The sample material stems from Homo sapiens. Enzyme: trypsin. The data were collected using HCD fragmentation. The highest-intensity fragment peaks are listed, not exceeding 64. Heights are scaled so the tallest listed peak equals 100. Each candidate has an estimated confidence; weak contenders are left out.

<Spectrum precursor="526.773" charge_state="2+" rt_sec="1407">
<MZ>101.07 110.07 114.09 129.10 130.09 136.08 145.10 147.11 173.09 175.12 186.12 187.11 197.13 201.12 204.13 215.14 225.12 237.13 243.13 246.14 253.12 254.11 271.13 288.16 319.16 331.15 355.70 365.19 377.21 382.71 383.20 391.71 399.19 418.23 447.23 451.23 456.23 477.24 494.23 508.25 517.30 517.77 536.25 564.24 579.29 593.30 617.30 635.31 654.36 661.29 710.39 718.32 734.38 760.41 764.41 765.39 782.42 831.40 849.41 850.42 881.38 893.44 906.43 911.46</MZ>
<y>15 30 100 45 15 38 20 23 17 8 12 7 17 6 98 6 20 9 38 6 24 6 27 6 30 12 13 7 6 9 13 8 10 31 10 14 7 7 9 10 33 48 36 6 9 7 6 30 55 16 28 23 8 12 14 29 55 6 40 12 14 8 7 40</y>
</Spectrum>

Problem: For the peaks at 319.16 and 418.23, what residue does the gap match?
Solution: The gap is 99.07, which matches valine (V), residue mass 99.07.

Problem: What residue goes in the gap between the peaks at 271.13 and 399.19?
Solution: The match is glutamine (Q): gap 128.06, residue mass 128.06.

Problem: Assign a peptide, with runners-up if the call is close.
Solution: [+42.0106]-VEQHVVDGK (99%)

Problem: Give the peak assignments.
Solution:
ion	m/z
imm Q	101.07
imm H	110.07
a1	114.09
y1-H2O	129.10
y1-NH3	130.09
y1	147.11
y2-H2O	186.12
y2-NH3	187.11
y2	204.13
int. HV	237.13
a2	243.13
b2-H2O	253.12
b2	271.13
y3	319.16
int. QHV	365.19
y7-H2O++	382.71
y7-NH3++	383.20
y7++	391.71
b3	399.19
y4	418.23
y8-H2O++	447.23
int. HVVD	451.23
y8++	456.23
int. EQHV	494.23
a4	508.25
y5	517.30
precursor-H2O++	517.77
b4	536.25
b5-H2O	617.30
b5	635.31
y6	654.36
b6	734.38
y7-H2O	764.41
y7-NH3	765.39
y7	782.42
b7-H2O	831.40
b7	849.41
y8-H2O	893.44
b8	906.43
y8	911.46

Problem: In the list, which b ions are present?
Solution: b2, b3, b4, b5, b6, b7 and b8.

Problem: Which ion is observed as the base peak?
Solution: At m/z 114.09: a1, corresponding to the first residue (V), charge 1+, minus CO.